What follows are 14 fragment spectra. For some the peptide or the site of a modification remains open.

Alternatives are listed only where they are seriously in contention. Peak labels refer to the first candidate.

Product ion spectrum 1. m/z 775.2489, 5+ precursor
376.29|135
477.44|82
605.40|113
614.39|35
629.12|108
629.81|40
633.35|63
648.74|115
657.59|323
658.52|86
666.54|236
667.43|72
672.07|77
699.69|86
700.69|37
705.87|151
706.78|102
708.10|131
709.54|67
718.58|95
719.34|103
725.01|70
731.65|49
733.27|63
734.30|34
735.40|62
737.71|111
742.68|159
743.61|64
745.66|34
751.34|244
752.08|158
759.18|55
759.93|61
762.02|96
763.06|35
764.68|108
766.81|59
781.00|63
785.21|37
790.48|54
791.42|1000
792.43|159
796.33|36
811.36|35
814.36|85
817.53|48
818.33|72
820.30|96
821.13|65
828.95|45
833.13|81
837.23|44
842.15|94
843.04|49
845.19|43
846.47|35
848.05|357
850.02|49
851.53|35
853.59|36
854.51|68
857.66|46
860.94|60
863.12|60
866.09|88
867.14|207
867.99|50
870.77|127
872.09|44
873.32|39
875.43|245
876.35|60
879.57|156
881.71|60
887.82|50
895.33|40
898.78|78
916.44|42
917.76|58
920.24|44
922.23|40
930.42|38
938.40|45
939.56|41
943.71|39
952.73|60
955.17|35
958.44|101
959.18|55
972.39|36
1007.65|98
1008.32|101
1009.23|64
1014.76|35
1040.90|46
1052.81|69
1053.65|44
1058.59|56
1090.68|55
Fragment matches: y1 at 376.29, y2 at 477.44, y3 at 605.40, y9 2+ at 629.12, y10 2+ at 657.59, b8 2+ at 666.54, y11 2+ at 708.10, y4 at 718.58, b10 2+ at 764.68, y15 2+ at 879.57, b15 2+ at 1007.65
Peptide matches:
* (+229.16)-VMSVVQTK(+229.16)PVQTSAVTGQASTGPVTQIIQTK(+229.16) (prob. 0.99)
From protein: Host cell factor 1 (HCFC1, P51610)
Order taken from the database: V1-K8, P9-V10, Q11-V15, G17-S20, P23-I27

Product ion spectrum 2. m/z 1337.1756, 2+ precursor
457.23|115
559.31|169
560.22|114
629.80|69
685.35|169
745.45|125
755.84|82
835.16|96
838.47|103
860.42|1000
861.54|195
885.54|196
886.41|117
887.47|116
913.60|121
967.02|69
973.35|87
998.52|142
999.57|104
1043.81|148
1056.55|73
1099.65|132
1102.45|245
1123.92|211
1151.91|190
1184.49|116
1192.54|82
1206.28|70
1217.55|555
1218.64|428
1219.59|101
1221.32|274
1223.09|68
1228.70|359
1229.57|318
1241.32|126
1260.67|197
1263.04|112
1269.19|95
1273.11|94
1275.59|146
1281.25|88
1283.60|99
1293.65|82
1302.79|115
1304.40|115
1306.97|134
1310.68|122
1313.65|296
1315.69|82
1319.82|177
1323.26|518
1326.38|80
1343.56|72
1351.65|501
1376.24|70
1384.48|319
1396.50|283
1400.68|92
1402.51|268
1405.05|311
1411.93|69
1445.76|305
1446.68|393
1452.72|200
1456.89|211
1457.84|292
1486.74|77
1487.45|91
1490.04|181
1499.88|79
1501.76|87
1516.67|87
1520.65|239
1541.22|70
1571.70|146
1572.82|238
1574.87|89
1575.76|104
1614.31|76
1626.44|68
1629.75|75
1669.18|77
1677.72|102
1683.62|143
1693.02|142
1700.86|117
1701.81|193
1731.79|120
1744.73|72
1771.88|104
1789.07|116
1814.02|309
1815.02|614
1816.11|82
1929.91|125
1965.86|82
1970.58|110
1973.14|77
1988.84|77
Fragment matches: y4 at 457.23, b3 at 559.31, y6 at 685.35, b4 at 745.45, b5 at 860.42, b5 iso1 at 861.54, y8 at 885.54, y8 iso1 at 886.41, b6 at 973.35, y9 at 998.52, y9 iso1 at 999.57, y10 at 1099.65, b7 at 1102.45, b8 at 1217.55, b8 iso1 at 1218.64, y11 at 1228.70, y11 iso1 at 1229.57, a9 at 1302.79, y12 at 1343.56, b10 at 1445.76, y13 at 1456.89, y14 at 1571.70, b11 at 1574.87, b11 iso1 at 1575.76, y15 at 1700.86, b13 at 1789.07, y16 at 1814.02, b15 at 1988.84
Peptide matches:
* (+229.16)-SIEWDLEDLDETISIVEANPR (prob. 0.99)
From protein: Syntaxin-6 (STX6, O43752)
Order taken from the database: S1-E3, S14-I15, V16-E17, A18-R21

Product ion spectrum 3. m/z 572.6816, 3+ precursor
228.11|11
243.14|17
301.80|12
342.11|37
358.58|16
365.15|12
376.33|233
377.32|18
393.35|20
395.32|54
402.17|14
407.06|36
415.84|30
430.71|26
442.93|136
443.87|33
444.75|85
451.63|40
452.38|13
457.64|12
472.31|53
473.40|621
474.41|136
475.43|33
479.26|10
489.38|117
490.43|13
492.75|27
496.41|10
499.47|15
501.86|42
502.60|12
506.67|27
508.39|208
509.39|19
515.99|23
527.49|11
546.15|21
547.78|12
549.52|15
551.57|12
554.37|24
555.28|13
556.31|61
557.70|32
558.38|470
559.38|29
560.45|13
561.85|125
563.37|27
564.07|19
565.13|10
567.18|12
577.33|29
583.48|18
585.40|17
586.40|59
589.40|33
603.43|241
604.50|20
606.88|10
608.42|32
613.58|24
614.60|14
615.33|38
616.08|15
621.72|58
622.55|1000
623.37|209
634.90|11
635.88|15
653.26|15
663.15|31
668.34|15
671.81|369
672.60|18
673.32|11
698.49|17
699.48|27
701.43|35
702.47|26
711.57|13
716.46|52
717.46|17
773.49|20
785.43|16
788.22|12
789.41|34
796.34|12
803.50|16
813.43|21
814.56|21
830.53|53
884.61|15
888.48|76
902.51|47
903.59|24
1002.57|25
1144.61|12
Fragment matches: y1 at 376.33, y1 iso1 at 377.32, b7-H2O 2+ at 442.93, y2 at 473.40, y2 iso1 at 474.41, b8 2+ at 508.39, b4-NH3 at 586.40, b4 at 603.43, b4 iso1 at 604.50, b10 2+ at 622.55, b5-NH3 at 699.48, y4 at 701.43, b5 at 716.46, b5 iso1 at 717.46, b7 at 902.51, b7 iso1 at 903.59
Peptide matches:
* (+229.16)-TNASISVLEVPK(+229.16) (prob. 0.99)
From protein: Signal-induced proliferation-associated 1-like protein 3 (SIPA1L3, O60292)
Order taken from the database: T1-S4, S6-V7, E9-V10

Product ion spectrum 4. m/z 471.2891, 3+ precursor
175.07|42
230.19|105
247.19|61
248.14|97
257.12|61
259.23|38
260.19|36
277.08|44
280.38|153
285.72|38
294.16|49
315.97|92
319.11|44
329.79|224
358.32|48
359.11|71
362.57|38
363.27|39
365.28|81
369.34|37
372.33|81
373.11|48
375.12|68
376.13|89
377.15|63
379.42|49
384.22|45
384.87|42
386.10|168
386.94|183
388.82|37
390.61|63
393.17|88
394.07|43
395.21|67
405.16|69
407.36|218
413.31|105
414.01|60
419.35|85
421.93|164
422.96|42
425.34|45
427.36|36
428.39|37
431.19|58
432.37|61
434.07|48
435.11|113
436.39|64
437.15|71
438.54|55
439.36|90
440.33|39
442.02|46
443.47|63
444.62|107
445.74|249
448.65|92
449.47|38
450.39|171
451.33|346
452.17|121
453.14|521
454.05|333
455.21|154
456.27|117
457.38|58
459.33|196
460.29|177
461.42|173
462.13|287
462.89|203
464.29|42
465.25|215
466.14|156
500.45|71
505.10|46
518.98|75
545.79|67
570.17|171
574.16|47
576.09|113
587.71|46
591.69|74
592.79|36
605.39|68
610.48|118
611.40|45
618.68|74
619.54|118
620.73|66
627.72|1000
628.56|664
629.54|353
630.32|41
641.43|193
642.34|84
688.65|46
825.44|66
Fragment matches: y1 at 175.07, y3 at 319.11, b2 2+ at 329.79, y4 at 376.13, y9 2+ or b9 3+ at 413.31, b4 2+ at 421.93, b5 2+ at 450.39, y6 at 570.17, b8 2+ at 576.09, b9-H2O 2+ at 610.48, b9 2+ at 619.54, y7 or b2-NH3 at 641.43, y9 at 825.44
Peptide matches:
* (+229.16)-K(+229.16)ALAGHGGSR (prob. 0.99)
From protein: Neurofibromin (NF1, P21359)
Order taken from the database: L3-A4

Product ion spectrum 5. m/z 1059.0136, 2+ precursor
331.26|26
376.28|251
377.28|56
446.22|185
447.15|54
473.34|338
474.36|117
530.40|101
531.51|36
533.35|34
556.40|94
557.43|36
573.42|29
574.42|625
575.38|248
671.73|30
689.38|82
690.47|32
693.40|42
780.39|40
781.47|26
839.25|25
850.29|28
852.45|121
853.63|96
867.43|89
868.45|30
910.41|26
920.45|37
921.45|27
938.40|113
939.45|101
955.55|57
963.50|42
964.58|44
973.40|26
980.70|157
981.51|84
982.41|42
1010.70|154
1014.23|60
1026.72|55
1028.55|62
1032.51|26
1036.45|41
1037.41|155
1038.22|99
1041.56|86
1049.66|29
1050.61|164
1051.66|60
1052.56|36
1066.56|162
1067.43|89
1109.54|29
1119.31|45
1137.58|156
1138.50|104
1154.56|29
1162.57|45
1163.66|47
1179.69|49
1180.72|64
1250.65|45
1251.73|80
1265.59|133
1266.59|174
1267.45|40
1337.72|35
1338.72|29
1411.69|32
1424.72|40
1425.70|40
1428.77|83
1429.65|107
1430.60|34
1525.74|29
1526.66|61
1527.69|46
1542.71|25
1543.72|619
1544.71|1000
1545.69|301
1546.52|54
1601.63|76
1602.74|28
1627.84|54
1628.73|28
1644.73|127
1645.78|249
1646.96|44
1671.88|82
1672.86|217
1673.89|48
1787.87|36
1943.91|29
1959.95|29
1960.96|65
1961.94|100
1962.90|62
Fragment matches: b1 at 331.26, y1 at 376.28, y1 iso1 at 377.28, b2 at 446.22, b2 iso1 at 447.15, y2 at 473.34, y2 iso1 at 474.36, b3 at 533.35, y3-H2O at 556.40, y3 at 574.42, y3 iso1 at 575.38, y4 at 689.38, y4 iso1 at 690.47, b4 at 693.40, b5 at 780.39, b5 iso1 at 781.47, y5 at 852.45, b6 at 867.43, b6 iso1 at 868.45, a7 at 910.41, b7-H2O at 920.45, b7-H2O iso1 at 921.45, b7 at 938.40, y6-NH3 at 963.50, y6 at 980.70, y6 iso1 at 981.51, b8 at 1066.56, b8 iso1 at 1067.43, a9 at 1109.54, b9 at 1137.58, b9 iso1 at 1138.50, y8-NH3 at 1162.57, y8 at 1179.69, y9 at 1250.65, b10 at 1265.59, y10 at 1337.72, y10 iso1 at 1338.72, b11-NH3 at 1411.69, y11 at 1424.72, y11 iso1 at 1425.70, b11 at 1428.77, b12-H2O at 1525.74, b12-NH3 at 1526.66, b12-NH3 iso1 at 1527.69, b12 at 1543.72, b13-NH3 at 1627.84, b13-NH3 iso1 at 1628.73, b13 at 1644.73, y13 at 1671.88
Peptide matches:
* (+229.16)-TDSC(+57.02)SSAQAQYDTPK(+229.16) (prob. 0.99)
From protein: Discoidin, CUB and LCCL domain-containing protein 2 (DCBLD2, Q96PD2)
Order taken from the database: none

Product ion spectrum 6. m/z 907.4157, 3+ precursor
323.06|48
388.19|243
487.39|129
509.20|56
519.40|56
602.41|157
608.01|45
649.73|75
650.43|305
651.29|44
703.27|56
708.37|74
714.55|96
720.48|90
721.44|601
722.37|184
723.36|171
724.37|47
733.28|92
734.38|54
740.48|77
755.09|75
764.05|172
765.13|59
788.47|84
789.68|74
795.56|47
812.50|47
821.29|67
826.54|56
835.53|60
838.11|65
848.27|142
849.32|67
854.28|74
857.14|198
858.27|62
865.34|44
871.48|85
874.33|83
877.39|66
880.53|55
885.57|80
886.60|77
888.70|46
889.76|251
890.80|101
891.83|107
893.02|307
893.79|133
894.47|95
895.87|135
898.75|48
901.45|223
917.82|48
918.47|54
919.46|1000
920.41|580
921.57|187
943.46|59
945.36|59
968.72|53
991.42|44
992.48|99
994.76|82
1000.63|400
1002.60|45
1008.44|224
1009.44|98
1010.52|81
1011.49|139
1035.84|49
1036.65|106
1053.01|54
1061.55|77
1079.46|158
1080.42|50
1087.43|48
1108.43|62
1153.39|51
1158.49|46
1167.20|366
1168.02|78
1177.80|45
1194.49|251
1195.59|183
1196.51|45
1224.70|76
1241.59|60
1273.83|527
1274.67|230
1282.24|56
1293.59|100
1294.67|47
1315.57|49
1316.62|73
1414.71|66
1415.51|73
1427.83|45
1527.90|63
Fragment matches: y3 at 388.19, y4 at 487.39, b3 at 519.40, y5 at 602.41, b12 2+ at 714.55, b5 at 721.44, b5 iso1 at 722.37, y6 at 733.28, y6 iso1 at 734.38, y13 2+ at 740.48, b13 2+ at 764.05, b15 2+ at 857.14, b7 at 919.46, b7 iso1 at 920.41, b17 2+ at 994.76, y18 2+ at 1000.63, y8 at 1008.44, y8 iso1 at 1009.44, y9-H2O at 1061.55, y9 at 1079.46, y9 iso1 at 1080.42, b20 2+ at 1167.20, y10 at 1194.49, y10 iso1 at 1195.59, b10 at 1241.59, b22 2+ at 1273.83, y11 at 1293.59, y11 iso1 at 1294.67, b12 at 1427.83
Peptide matches:
* (+229.16)-MSAMAPTPPQGEVDADC(+57.02)MDVNVR (prob. 0.99)
From protein: Neurogenic locus notch homolog protein 1 (NOTCH1, P46531)
Order taken from the database: M1-A3, M4-A5, P6-T7, P8-Q10, G11-E12, D16-C17, N21-V22

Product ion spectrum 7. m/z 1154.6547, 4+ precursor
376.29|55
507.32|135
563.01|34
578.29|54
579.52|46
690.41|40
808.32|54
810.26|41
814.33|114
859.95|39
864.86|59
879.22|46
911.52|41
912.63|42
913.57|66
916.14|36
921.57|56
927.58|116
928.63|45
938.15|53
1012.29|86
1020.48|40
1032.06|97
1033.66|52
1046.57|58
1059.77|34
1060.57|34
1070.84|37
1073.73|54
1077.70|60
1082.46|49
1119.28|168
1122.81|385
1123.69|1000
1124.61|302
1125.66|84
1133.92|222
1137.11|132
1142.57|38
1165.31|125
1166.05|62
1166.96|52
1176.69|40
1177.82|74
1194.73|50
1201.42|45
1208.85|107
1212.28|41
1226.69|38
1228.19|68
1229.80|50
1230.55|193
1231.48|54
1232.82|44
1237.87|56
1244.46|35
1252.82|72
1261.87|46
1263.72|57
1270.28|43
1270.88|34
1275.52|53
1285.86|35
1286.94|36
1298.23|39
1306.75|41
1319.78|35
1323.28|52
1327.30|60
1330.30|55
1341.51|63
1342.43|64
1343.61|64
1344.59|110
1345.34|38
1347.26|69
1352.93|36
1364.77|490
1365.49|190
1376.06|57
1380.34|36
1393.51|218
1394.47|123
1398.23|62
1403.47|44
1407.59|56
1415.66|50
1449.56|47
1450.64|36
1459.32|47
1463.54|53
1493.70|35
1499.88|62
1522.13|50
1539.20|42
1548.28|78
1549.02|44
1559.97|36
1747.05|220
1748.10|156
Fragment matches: y1 at 376.29, y2 at 507.32, y3 at 578.29, b6 at 814.33, y6 at 921.57, b7 at 927.58, b7 iso1 at 928.63, y7 at 1020.48, y8 at 1077.70, b9 at 1123.69, b9 iso1 at 1124.61, y29 3+ at 1165.31, y9 at 1176.69, y31 3+ at 1230.55, y21 2+ at 1330.30, b23 2+ at 1393.51, y29 2+ at 1747.05
Peptide matches:
* (+229.16)-AVDVAELPVPPGFPPIQGLEATK(+229.16)PTQQSLVGVLETAMK(+229.16) (prob. 0.90)
From protein: Coiled-coil and C2 domain-containing protein 1A (CC2D1A, Q6P1N0)
Order taken from the database: A1-E6, P8-V9, P10-Q17, G18-K23, P24-L29, L33-T35

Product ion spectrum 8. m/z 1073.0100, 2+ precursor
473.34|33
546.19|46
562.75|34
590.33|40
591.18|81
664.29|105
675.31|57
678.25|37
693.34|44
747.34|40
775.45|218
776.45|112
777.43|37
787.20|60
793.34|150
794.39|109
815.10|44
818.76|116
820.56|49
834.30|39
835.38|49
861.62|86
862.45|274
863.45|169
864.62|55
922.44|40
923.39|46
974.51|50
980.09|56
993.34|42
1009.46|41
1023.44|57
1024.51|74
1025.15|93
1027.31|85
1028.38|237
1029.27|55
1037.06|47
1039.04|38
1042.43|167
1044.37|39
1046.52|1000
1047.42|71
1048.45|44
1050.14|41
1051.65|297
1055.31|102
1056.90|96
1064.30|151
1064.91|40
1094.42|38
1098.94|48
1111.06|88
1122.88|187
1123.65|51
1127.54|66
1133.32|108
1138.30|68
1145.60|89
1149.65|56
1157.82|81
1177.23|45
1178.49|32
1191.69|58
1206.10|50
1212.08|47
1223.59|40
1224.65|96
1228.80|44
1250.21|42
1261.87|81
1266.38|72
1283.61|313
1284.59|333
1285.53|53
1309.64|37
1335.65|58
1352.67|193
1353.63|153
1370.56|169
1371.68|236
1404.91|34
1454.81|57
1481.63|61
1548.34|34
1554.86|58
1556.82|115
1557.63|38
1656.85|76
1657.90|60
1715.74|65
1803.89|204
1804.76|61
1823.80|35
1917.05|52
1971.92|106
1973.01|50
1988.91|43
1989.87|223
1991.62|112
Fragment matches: b3 at 590.33, y4 at 591.18, y5-NH3 at 675.31, a5 at 747.34, b5 at 775.45, b5 iso1 at 776.45, y6 at 793.34, b6 at 862.45, b6 iso1 at 863.45, y7 at 922.44, y8 at 1023.44, precursor-H2O 2+ at 1064.30, b9 at 1223.59, y10 at 1283.61, b10-NH3 at 1335.65, b10 at 1352.67, y11 at 1370.56, y12-NH3 at 1481.63, b12 at 1554.86, y14 at 1715.74, b14-H2O at 1823.80
Peptide matches:
* (+229.16)-LSC(+57.02)GQSPYTETTTWER (prob. 0.99)
From protein: Isoform 2 of Ras GTPase-activating protein nGAP (RASAL2, Q9UJF2-2)
Order taken from the database: L1-S2, G4-Q5, P7-Y8, T13-R16

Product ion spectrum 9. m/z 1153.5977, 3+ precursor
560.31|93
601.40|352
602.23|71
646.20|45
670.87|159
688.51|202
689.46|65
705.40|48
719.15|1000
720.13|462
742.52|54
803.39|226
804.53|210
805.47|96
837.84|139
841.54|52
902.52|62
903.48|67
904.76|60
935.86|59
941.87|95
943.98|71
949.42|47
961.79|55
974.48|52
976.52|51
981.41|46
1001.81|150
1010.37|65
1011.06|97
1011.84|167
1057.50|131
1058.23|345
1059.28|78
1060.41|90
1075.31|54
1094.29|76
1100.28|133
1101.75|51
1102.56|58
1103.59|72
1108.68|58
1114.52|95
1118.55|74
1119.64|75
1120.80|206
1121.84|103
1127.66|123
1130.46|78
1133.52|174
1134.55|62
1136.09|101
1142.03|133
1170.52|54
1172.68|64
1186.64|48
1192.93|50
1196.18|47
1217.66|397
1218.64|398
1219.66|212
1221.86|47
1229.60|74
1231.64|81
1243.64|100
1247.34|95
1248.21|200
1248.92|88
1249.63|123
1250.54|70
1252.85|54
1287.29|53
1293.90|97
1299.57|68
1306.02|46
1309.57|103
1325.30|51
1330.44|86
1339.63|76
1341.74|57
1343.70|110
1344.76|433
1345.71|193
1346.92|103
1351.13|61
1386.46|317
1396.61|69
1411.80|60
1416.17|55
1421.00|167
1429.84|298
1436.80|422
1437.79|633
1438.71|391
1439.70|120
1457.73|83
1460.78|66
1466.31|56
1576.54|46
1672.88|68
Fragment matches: y3 at 601.40, y3 iso1 at 602.23, y4 at 688.51, y4 iso1 at 689.46, y5-NH3 at 742.52, b17 2+ at 1001.81, b18 2+ at 1058.23, y8 at 1102.56, y19 2+ at 1108.68, b19 2+ at 1114.52, b8 at 1172.68, y9 at 1231.64, b9 at 1243.64, b22 2+ at 1293.90, y10 at 1344.76, y10 iso1 at 1345.71, b24 2+ at 1386.46, b25-H2O 2+ at 1421.00, b25 2+ at 1429.84, y25 2+ at 1436.80, y11 at 1457.73, b14 at 1672.88
Peptide matches:
* (+229.16)-VEEPSQC(+57.02)LASGTAISELIIEDNNASPQK(+229.16) (prob. 0.90)
From protein: Telomere-associated protein RIF1 (RIF1, Q5UIP0)
Order taken from the database: V1-E3, P4-L8, S10-I14, S15-L17, D21-N22, N23-A24, P26-K28

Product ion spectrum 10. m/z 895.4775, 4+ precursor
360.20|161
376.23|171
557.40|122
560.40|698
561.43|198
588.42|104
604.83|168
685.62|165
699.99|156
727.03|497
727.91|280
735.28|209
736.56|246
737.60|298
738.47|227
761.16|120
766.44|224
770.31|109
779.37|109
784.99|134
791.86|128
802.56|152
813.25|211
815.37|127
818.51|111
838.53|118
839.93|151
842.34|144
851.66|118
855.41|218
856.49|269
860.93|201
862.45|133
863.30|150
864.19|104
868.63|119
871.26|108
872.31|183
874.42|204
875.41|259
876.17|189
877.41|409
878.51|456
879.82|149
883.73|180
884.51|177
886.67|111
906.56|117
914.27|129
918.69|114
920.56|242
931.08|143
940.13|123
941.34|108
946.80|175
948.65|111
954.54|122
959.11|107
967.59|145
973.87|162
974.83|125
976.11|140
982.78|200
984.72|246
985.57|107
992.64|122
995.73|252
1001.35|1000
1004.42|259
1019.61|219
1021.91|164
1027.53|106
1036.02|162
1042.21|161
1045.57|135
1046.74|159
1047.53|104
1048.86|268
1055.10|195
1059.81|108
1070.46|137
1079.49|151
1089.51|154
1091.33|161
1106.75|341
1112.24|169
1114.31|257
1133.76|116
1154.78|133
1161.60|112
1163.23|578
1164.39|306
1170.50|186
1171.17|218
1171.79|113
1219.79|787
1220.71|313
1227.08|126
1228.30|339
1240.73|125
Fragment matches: y1 at 376.23, b3 at 557.40, y3 at 560.40, y3 iso1 at 561.43, y13 2+ at 862.45, b17 2+ at 1114.31, b19 2+ or y19 2+ at 1227.08, b9 at 1240.73
Peptide matches:
* (+229.16)-DIVSIQELIEVEEEEEILLNSYTTPSK(+229.16) (prob. 0.60)

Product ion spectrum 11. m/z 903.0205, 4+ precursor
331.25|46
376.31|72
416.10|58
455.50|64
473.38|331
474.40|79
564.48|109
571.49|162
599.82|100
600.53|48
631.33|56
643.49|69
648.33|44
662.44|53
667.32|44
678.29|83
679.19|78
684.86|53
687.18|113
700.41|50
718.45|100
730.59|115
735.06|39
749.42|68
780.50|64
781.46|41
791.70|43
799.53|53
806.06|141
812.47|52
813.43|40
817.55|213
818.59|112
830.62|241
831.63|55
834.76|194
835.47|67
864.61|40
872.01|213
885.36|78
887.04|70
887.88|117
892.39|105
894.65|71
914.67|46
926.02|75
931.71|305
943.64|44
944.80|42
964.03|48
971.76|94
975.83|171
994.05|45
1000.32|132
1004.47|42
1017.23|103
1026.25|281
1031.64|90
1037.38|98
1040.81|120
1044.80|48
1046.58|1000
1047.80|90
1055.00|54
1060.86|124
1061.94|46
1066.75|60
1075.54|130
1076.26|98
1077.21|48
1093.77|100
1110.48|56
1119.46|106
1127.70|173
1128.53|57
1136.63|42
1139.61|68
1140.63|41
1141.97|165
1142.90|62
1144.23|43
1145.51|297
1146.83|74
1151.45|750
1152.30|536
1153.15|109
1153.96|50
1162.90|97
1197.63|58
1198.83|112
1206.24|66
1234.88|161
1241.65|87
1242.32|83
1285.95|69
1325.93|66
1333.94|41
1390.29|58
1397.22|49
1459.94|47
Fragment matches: b1 at 331.25, y1 at 376.31, y2 at 473.38, y2 iso1 at 474.40, b9 2+ at 564.48, y6 2+ at 571.49, b4 at 631.33, y8 2+ at 643.49, b11 2+ at 662.44, y9 2+ at 687.18, b5-H2O at 700.41, b5 at 718.45, y10 2+ at 730.59, b13 2+ at 749.42, b6-H2O at 799.53, b14 2+ at 806.06, b6 at 817.55, b6 iso1 at 818.59, y3 at 830.62, y3 iso1 at 831.63, b15 2+ at 834.76, b7 at 914.67, y24 3+ at 931.71, y15 2+ at 971.76, b18 2+ at 975.83, y16 2+ at 1000.32, b19-H2O 2+ at 1017.23, b19 2+ at 1026.25, y27 3+ at 1031.64, y5 at 1044.80, b28 3+ at 1046.58, y28 3+ at 1060.86, b20 2+ at 1075.54, y29 3+ at 1093.77, b21 2+ at 1119.46, b9 at 1127.70, b9 iso1 at 1128.53, b22 2+ at 1162.90, y7 at 1198.83, b23 2+ at 1206.24, b24 2+ at 1234.88, y21 2+ at 1241.65, y8 at 1285.95, b26 2+ at 1333.94, b27 2+ at 1390.29, y10 at 1459.94
Peptide matches:
* (+229.16)-TVSNSVPGRPVSSLGPGQTVSSSGPTIK(+229.16)PK(+229.16) (prob. 0.99)
From protein: Protein SPT2 homolog (SPTY2D1, Q68D10)
Order taken from the database: G8-R9, P10-V11, P16-Q18

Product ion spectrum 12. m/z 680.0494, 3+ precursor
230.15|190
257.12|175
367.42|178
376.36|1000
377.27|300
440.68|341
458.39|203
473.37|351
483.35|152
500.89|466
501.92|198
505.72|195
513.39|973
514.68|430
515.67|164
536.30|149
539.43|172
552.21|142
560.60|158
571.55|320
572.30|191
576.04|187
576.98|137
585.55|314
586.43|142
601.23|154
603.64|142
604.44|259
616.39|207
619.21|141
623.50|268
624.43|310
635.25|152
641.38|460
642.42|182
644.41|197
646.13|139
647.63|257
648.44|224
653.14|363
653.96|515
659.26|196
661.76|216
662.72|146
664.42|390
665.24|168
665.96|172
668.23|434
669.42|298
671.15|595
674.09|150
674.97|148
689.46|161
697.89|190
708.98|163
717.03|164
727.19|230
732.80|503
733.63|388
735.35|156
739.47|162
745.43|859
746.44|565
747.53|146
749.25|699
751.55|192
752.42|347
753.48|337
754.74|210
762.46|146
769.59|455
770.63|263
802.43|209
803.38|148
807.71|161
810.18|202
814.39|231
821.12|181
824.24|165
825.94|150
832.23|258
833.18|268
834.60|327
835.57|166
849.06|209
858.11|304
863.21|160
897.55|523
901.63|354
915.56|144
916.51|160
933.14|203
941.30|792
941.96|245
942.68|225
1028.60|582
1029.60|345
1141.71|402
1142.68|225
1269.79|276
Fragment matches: y1 at 376.36, y1 iso1 at 377.27, y2 at 513.39, b6 2+ at 514.68, b7 2+ at 571.55, b3 at 585.55, b3 iso1 at 586.43, y3 at 641.38, y3 iso1 at 642.42, y8 2+ at 647.63, b4 at 745.43, y4 at 769.59, y4 iso1 at 770.63, b11 2+ at 832.23, y5 at 897.55, b6 at 1028.60, b6 iso1 at 1029.60, b7 at 1141.71, b7 iso1 at 1142.68, b8 at 1269.79
Peptide matches:
* (+229.16)-LLEC(+57.02)PWLQQQHK(+229.16) (prob. 0.99)
From protein: Inositol 1,4,5-trisphosphate-gated calcium channel ITPR3 (ITPR3, Q14573)
Order taken from the database: L1-E3, P5-W6

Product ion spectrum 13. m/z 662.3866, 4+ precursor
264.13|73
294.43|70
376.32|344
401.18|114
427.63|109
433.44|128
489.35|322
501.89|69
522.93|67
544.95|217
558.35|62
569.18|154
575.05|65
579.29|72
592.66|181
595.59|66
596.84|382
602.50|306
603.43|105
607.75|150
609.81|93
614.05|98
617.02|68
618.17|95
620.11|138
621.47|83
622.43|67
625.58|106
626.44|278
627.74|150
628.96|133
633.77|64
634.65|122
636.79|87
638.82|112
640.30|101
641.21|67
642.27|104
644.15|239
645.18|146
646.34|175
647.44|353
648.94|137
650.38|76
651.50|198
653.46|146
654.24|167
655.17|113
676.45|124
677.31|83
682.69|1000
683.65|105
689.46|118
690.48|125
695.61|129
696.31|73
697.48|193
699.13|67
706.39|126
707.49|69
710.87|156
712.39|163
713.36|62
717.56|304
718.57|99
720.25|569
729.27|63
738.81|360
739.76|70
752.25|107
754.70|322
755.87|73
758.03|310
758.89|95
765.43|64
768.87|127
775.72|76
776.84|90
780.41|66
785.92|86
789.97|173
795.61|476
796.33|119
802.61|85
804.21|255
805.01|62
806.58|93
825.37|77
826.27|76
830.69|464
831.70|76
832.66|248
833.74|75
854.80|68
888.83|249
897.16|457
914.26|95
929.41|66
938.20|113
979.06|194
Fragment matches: b1 2+ at 294.43, y1 at 376.32, y2 at 489.35, b5 2+ at 544.95, y3 at 602.50, y3 iso1 at 603.43, b6 2+ at 626.44, y9 2+ at 627.74, b14 3+ at 682.69, b8 2+ at 697.48, y4 at 717.56, y4 iso1 at 718.57, b15 3+ at 720.25, b9 2+ at 754.70, b16 3+ at 758.03, b10 2+ at 804.21, y13 2+ at 830.69, b11 2+ at 832.66, b12 2+ at 897.16
Peptide matches:
* (+229.16)-K(+229.16)LTWTYAANVGEHDLLK(+229.16) (prob. 0.99)
From protein: Intermembrane lipid transfer protein VPS13C (VPS13C, Q709C8)
Order taken from the database: L2-W4

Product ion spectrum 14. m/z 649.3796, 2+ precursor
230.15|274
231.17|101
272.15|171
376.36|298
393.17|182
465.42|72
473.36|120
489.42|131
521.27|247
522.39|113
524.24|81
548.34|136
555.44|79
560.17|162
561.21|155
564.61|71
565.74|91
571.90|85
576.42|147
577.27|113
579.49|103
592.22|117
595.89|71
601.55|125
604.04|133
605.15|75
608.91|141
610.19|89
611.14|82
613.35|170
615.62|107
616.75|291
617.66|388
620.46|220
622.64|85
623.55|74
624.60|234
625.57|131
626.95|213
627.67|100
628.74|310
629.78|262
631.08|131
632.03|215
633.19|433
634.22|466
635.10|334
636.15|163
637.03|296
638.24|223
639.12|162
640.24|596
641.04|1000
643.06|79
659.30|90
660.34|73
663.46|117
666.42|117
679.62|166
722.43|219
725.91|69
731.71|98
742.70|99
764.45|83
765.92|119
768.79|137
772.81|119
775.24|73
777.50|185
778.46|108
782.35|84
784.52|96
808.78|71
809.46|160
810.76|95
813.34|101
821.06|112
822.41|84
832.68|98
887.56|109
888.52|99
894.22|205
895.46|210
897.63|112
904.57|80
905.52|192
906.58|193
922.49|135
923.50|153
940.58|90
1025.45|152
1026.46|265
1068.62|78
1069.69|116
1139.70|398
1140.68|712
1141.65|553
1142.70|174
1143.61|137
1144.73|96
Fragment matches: y1 at 376.36, b1 at 393.17, y2 at 489.42, b2 at 521.27, b2 iso1 at 522.39, y3 at 576.42, precursor-H2O 2+ at 640.24, y4 at 663.46, b4 at 722.43, y5 at 777.50, y5 iso1 at 778.46, b5 at 809.46, b6-H2O at 904.57, y6 at 905.52, b6 at 922.49
Peptide matches:
* (+229.16)-YQNSSLK(+229.16) (prob. 0.99)
From protein: Mis18-binding protein 1 (MIS18BP1, Q6P0N0)
Order taken from the database: none

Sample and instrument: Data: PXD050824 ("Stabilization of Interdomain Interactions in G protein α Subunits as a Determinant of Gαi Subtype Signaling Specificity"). The sample comes from Homo sapiens. The peptides result from digestion with trypsin. The spectra come from Orbitrap Fusion, and fragmentation was by CID. Fragment masses are of low resolution, good to about 0.5 m/z.